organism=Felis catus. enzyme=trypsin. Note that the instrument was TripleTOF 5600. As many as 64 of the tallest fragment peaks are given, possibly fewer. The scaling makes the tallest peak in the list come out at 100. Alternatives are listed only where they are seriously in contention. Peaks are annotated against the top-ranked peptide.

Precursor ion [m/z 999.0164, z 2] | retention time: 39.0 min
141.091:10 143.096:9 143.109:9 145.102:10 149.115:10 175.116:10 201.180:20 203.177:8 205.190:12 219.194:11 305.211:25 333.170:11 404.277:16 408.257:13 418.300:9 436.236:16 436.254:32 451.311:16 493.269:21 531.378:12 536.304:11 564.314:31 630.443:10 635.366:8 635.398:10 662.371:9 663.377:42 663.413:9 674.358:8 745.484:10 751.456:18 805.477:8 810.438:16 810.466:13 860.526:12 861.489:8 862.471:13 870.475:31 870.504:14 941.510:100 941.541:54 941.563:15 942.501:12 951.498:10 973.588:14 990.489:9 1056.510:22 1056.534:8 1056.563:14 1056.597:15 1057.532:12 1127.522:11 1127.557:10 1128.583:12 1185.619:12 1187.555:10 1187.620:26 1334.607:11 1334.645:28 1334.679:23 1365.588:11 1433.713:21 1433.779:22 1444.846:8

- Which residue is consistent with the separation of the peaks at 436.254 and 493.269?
  For a gap of 57.015, the match is glycine (G), with residue mass 57.021.

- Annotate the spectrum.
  {"175.116": "y1", "674.358": "y8", "870.475": "y10", "941.510": "y11", "1056.534": "y12", "1187.555": "y13", "1334.645": "y14", "1433.713": "y15", "436.254": "b1", "493.269": "b2", "564.314": "b3", "663.377": "b4", "810.438": "b5", "1056.510": "b7", "1127.557": "b8", "408.257": "a1", "536.304": "a3", "990.489": "p-NH3^2+", "305.211": "tag ion"}

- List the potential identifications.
  (+304.21)-MGAVFMDAPVSGGVGAAR [0.99]